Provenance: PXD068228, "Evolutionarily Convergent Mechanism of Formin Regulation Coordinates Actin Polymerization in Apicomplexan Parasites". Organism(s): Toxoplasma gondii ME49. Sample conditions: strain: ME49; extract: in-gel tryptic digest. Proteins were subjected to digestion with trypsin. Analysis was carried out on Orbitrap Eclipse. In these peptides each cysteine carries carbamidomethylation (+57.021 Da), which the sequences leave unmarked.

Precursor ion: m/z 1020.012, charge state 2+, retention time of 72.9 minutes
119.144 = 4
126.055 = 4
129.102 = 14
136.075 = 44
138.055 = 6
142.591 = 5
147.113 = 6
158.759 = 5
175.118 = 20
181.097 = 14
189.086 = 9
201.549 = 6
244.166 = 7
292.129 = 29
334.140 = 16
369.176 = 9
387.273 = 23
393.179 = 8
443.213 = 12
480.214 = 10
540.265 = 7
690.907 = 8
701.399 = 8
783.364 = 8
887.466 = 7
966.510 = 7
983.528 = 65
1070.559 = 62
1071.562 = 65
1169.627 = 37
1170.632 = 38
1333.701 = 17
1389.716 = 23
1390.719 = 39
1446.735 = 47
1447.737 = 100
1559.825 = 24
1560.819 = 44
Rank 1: STYQLGGYVSPGQQADVLR (confidence 99%)
PTMs: none | Calculated monoisotopic mass: 2038.0120 Da | Source protein: RNA recognition motif 2 protein (TGME49_313910, S8EXT8) | Position in protein: 346-364 | Protein's organism: Toxoplasma gondii
Fragment matches:
175.118 y1
387.273 y3
701.399 y6
983.528 y9
1070.559 y10
1169.627 y11
1389.716 y13
1446.735 y14
1559.825 y15
189.086 b2
480.214 b4
966.510 y9-NH3
334.140 b3-H2O
292.129 int. YQ
393.179 int. TYQ
136.075 imm. Y
1071.562 y10 M+1
1170.632 y11 M+1
1390.719 y13 M+1
1560.819 y15 M+1